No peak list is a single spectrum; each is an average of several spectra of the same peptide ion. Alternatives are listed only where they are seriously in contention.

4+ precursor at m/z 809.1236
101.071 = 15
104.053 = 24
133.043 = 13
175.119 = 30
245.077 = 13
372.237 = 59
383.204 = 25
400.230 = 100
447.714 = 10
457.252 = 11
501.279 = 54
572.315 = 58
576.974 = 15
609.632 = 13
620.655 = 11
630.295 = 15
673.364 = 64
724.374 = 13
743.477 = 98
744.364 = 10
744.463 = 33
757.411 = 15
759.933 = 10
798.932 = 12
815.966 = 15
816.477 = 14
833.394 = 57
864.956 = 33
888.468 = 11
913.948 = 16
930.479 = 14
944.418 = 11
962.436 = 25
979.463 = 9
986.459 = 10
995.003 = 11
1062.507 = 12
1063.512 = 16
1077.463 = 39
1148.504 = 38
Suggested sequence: [iTRAQ4plex]-VK[iTRAQ4plex]SGT[Phospho]PPRPGS[Phospho]VTNMQADEC[Carbamidomethyl]TATPQR [0.65]; or [iTRAQ4plex]-VK[iTRAQ4plex]S[Phospho]GTPPRPGS[Phospho]VTNMQADEC[Carbamidomethyl]TATPQR [0.25]
Peak annotations, taking the likeliest candidate:
101.071 = 15 = immonium Q
104.053 = 24 = immonium M
133.043 = 13 = immonium C(cam)
175.119 = 30 = y1
245.077 = 13 = internal DE
372.237 = 59 = b5-H3PO4²⁺
383.204 = 25 = y3-NH3
400.230 = 100 = y3
447.714 = 10 = unassigned
457.252 = 11 = unassigned
501.279 = 54 = y4
572.315 = 58 = y5
576.974 = 15 = unassigned
609.632 = 13 = b14³⁺
620.655 = 11 = unassigned
630.295 = 15 = unassigned
673.364 = 64 = y6
724.374 = 13 = unassigned
743.477 = 98 = unassigned
744.364 = 10 = unassigned
744.463 = 33 = unassigned
757.411 = 15 = b12-H3PO4²⁺
759.933 = 10 = unassigned
798.932 = 12 = unassigned
815.966 = 15 = unassigned
816.477 = 14 = unassigned
833.394 = 57 = y7
864.956 = 33 = b14-H3PO4²⁺
888.468 = 11 = unassigned
913.948 = 16 = b14²⁺
930.479 = 14 = b15-H3PO4²⁺
944.418 = 11 = y8-H2O
962.436 = 25 = y8
979.463 = 9 = b15²⁺
986.459 = 10 = unassigned
995.003 = 11 = unassigned
1062.507 = 12 = unassigned
1063.512 = 16 = unassigned
1077.463 = 39 = y9
1148.504 = 38 = y10

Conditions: Sample: Mus musculus. Ion dissociation was performed by HCD.